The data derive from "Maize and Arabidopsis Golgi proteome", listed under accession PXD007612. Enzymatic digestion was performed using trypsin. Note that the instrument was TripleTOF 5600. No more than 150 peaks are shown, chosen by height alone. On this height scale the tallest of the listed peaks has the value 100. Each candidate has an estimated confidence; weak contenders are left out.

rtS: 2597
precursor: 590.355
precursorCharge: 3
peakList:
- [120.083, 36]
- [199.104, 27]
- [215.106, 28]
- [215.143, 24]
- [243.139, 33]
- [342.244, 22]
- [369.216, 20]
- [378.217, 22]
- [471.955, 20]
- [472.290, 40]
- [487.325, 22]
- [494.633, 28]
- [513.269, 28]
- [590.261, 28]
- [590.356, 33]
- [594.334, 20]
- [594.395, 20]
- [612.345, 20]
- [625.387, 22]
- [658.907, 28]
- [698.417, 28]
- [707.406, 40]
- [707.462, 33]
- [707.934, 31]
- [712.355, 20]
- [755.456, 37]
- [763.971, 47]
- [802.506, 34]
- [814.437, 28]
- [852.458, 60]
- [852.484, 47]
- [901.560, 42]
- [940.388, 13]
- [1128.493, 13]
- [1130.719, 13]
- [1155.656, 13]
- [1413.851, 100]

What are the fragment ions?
[(487.325, "y4"), (802.506, "y7"), (901.560, "y8"), (1130.719, "y10"), (594.395, "y11^2+"), (658.907, "y12^2+"), (1413.851, "y13"), (707.406, "y13^2+"), (471.955, "y13^3+"), (763.971, "y14^2+"), (243.139, "b2"), (755.456, "b14^2+"), (342.244, "y6-H2O^2+"), (698.417, "y13-H2O^2+"), (215.143, "a2"), (590.356, "precursor^3+"), (513.269, "internal PEGTK"), (612.345, "internal PEGTKV")]

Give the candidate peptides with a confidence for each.
- ELLPEGTKVTTLNLLK	0.99